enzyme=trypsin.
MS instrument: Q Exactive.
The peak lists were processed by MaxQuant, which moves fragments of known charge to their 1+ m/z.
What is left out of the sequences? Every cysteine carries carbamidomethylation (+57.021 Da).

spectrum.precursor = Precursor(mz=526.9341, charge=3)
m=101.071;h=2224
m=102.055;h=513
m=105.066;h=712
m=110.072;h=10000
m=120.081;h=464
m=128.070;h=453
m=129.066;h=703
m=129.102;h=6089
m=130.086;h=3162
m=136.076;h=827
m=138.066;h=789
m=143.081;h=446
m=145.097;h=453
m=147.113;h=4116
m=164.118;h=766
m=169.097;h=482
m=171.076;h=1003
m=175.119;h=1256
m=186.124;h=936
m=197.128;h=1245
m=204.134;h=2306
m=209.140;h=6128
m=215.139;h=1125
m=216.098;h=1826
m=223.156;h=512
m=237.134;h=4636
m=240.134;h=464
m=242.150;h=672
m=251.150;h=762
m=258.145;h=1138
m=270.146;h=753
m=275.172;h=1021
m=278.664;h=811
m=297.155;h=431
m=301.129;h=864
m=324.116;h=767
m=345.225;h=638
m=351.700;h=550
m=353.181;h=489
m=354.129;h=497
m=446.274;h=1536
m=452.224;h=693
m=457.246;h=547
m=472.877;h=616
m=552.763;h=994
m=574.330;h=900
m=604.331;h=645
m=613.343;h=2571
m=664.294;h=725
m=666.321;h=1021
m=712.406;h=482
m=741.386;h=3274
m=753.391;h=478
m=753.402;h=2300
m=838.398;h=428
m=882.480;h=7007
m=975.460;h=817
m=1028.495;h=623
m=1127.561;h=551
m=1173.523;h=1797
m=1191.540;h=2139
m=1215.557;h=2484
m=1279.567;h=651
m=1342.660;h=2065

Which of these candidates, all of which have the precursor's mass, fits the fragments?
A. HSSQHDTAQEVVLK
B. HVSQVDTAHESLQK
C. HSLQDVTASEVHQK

Answer: B, HVSQVDTAHESLQK. b and y ions matched: 1 for A, 15 for B and 2 for C.

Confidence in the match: 99%
Fragment ions: 101.071 imm. Q, 102.055 imm. E, 110.072 imm. H, 129.102 y1-H2O, 130.086 y1-NH3, 147.113 y1, 209.140 a2, 216.098 int SQ, 237.134 b2, 242.150 int LQ, 258.145 y2-NH3, 275.172 y2, 452.224 b4, 457.246 y8++, 552.763 b10++, 604.331 y5, 666.321 b6, 741.386 y6, 838.398 b8, 975.460 b9, 1028.495 y9, 1127.561 y10, 1173.523 b11-H2O, 1191.540 b11, 1342.660 y12